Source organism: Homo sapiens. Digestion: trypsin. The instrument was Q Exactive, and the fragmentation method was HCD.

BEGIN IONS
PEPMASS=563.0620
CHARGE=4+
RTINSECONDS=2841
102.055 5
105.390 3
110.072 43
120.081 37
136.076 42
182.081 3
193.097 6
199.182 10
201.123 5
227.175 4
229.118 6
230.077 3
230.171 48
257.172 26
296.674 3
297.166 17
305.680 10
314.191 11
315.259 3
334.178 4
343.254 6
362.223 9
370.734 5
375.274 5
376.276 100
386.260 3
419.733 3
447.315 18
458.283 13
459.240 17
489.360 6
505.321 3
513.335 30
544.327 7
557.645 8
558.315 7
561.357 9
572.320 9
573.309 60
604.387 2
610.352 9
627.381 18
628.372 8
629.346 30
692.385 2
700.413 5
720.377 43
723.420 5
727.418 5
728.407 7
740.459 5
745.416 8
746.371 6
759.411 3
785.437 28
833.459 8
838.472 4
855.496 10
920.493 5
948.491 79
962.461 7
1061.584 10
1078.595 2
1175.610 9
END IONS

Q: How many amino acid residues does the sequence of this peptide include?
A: 17 residues long.

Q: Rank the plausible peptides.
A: (+229.16)-NDLGVGYLLIGDNDNAK(+229.16) (prob. 99%)

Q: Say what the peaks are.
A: imm Y at 136.076, intact tag at 230.171, GYL internal at 334.178, y1 at 376.276, y2 at 447.315, b2 at 459.240, a3 at 544.327, y3 at 561.357, b3 at 572.320, b4 at 629.346, b6 at 785.437, b7 at 948.491, b8 at 1061.584
Probably co-isolated: (+229.16)-LDDFLDLNHK(+229.16) (3+), giving b2 at 458.283, y2 at 513.335, b3 at 573.309, y3 at 627.381, b4 at 720.377, y4 at 740.459, b5 at 833.459, b8 at 1175.610